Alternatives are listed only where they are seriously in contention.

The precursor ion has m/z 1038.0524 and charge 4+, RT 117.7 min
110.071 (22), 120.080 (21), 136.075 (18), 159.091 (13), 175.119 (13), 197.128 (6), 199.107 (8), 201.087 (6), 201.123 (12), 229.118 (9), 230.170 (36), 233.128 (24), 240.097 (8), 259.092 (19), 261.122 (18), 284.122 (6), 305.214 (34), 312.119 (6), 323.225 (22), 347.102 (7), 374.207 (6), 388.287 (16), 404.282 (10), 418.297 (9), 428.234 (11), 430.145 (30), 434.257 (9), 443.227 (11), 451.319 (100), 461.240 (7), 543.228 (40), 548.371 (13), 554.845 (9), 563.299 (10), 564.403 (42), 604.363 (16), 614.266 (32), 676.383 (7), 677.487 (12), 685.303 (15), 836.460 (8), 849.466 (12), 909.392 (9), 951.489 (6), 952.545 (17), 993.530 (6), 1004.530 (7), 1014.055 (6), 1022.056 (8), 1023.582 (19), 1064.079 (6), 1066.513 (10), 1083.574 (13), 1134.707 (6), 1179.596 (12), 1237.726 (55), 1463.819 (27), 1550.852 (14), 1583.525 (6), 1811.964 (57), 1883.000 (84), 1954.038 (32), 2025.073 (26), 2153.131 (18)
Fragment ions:
451.32,y1 +K[TMTpro]
564.40,y2 +I
677.49,y3 +L
952.55,y5 +C[Carbamidomethyl]D
1023.58,y6 +A
434.26,b1 +[TMTpro]-E
563.30,b2 +E
676.38,b3 +I
554.85,b4^2 +K[TMTpro]
1237.73,b5 +E
1463.82,b7 +PE
1550.85,b8 +S
849.47,b9^2 +F
1811.96,b10 +N
1883.00,b11 +A
1954.04,b12 +A
2025.07,b13 +A
2153.13,b14 +Q
1004.53,b13-17^2
201.09,EA internal
201.12,IS internal
229.12,DL internal
233.13,PY-28 internal
261.12,PY internal
347.10,AC[Carbamidomethyl]D internal
374.21,PYI internal
461.24,PYIS internal
120.08,immonium F
136.08,immonium Y
305.21,intact tag
Candidate peptides:
- [TMTpro]-EEIK[TMTpro]EPESFNAAAQEAEAPYISIAC[Carbamidomethyl]DLIK[TMTpro]	0.99
PTMs: a TMTpro tag on the N-terminus, a TMTpro tag on K4, carbamidomethylation on C25 and a TMTpro tag on K29
Molecular formula: C166[13C]21H297N37[15N]6O59S
Explained intensity: 61%
Bonds covered: 18 of 28
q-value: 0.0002
From protein: Reticulon-4 (Rtn4, Q99P72)
Position in protein: 653-681
Neutral mass: 4148.180 Da

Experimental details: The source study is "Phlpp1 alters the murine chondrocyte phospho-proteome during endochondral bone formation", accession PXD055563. The sample was sourced from Mus musculus. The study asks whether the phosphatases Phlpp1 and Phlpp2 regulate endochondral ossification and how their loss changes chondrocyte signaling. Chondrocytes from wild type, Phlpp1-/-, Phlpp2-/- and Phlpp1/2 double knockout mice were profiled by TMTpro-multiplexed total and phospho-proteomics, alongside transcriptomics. Experimental condition: material: chondrocytes; extract: total protein (unenriched); fraction: 10. The protease used was trypsin. The instrument was Orbitrap Fusion Lumos.